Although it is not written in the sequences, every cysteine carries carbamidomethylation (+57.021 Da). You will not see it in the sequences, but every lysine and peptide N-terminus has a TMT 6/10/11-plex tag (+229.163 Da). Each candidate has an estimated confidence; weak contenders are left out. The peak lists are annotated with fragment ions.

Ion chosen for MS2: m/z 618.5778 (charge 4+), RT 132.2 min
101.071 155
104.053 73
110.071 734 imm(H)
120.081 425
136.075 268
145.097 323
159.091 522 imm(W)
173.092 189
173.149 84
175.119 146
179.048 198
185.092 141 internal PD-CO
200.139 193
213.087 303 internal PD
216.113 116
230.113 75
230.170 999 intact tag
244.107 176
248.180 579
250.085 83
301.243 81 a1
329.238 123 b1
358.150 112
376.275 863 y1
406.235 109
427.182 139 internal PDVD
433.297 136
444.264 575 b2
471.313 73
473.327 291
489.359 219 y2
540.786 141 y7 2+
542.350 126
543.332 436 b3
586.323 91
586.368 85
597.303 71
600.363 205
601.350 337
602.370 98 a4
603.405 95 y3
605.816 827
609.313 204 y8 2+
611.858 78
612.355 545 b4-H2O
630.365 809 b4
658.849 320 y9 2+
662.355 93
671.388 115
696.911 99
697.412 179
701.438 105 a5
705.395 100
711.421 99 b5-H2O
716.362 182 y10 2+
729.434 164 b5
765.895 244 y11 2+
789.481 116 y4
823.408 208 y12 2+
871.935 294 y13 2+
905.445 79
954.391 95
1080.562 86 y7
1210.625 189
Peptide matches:
1. VDVSVPDVDVHGPDWNLK and a sodium ion in place of a proton (+21.982 Da), position not fixed by the fragments (very likely)
Source protein: AHNAK nucleoprotein (Ahnak, E9Q616)
Position in protein: 979-996
Taxon: Mus musculus

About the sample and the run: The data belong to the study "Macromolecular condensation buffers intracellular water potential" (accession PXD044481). The sample was sourced from Mus musculus. Experimental condition: material: primary lung fibroblasts; tmt channels: control, hypoosmotic, hyperosmotic, low temperature, high temperature (duplicates) mixed in one run. Proteins were subjected to digestion with trypsin. Run on Q Exactive, fragmented with HCD.